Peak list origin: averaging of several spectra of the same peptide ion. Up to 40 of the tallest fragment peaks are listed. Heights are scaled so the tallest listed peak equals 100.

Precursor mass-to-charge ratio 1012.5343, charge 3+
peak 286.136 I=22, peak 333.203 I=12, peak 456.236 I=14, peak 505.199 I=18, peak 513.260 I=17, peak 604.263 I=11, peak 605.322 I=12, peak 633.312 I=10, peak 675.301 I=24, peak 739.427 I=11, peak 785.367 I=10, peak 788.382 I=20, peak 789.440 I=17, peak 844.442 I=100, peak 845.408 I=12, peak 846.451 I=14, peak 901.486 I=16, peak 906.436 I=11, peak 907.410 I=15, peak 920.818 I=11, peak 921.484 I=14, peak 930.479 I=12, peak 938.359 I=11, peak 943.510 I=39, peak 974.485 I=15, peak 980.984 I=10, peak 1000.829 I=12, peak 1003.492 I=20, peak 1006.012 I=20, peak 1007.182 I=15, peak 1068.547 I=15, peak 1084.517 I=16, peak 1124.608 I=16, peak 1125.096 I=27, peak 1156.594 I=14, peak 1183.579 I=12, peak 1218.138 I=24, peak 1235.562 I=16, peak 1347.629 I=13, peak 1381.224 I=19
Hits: {"FQNDVALLLYGLHQQATVGPC[Carbamidomethyl]NVPKPR": 0.60}
Interpreted peaks: 1124.608 y20++; 920.818 y25+++; 505.199 b4+; 604.263 b5+; 675.301 b6+; 788.382 b7+; 901.486 b8+; 921.484 y17-NH3++; 1125.096 y20++ isotope

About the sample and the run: Organism: Zea mays. The spectra were recorded with CID fragmentation.